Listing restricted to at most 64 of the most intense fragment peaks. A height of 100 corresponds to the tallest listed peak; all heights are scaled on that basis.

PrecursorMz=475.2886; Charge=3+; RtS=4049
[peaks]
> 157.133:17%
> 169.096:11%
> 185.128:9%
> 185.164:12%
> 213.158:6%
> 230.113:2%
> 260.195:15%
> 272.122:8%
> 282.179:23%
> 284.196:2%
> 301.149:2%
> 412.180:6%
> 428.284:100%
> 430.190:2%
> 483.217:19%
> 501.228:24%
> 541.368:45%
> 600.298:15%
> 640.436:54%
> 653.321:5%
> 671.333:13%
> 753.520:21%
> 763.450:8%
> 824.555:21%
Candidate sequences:
1. TGAAQ[+0.9840]AVALVLPALK (confidence 0.98)
PTMs: deamidation on Q5; Monoisotopic mass: 1422.8446 Da; Neutral mass: 1422.844 Da
Peak assignments:
260.195 → y2
428.284 → y4
541.368 → y5
640.436 → y6
753.520 → y7
824.555 → y8
230.113 → b3
301.149 → b4
430.190 → b5
501.228 → b6
600.298 → b7
671.333 → b8
412.180 → b5-H2O
483.217 → b6-H2O
653.321 → b8-H2O
157.133 → int AL-CO
169.096 → int PA
185.128 → int AL
185.164 → int LV-CO
213.158 → int LV
272.122 → int AAQ[+0.9840]
282.179 → int LPA
284.196 → int VAL

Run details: Sample details: organism: Homo sapiens; material: dental calculus (ancient). Peptides were generated by digestion with trypsin. MS used: Q Exactive HF.